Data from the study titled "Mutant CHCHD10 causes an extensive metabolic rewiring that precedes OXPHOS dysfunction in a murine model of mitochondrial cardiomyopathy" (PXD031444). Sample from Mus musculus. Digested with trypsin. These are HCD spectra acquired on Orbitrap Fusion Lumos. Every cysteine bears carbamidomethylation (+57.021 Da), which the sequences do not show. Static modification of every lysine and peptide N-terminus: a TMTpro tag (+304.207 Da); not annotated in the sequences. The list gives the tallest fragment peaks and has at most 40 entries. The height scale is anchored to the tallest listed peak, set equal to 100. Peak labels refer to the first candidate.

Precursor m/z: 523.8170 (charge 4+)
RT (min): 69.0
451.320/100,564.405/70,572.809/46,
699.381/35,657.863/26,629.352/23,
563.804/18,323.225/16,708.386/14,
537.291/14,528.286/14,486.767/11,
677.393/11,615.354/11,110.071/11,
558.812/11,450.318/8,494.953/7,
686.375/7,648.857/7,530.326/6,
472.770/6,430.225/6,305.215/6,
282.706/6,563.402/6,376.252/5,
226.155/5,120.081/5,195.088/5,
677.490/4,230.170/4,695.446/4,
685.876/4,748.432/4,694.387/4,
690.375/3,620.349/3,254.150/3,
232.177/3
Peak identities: 451.32 [y1+ +K], 564.41 [y2+ +L], 282.71 [y2++], 677.49 [y3+ +I], 430.23 [b5++], 486.77 [b6++ +L], 537.29 [b7++ +T], 572.81 [b8++ +A], 629.35 [b9++ +L], 657.86 [b10++ +G], 708.39 [b11++ +T], 528.29 [b7-H2O++], 563.80 [b8-H2O++], 620.35 [b9-H2O++], 648.86 [b10-H2O++], 699.38 [b11-H2O++], 110.07 [immonium H], 305.22 [whole tag]
Best candidate: HGCTVLTALGTILK
Estimated confidence: 99%
Modifications: only the fixed ones
Calculated mass: 2091.2371 Da
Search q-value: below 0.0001
Source protein: Myoglobin (Mb, P04247)
Protein positions: 65-78
Precursor neutral mass: 2091.239 Da
Order taken from the database: H1-V5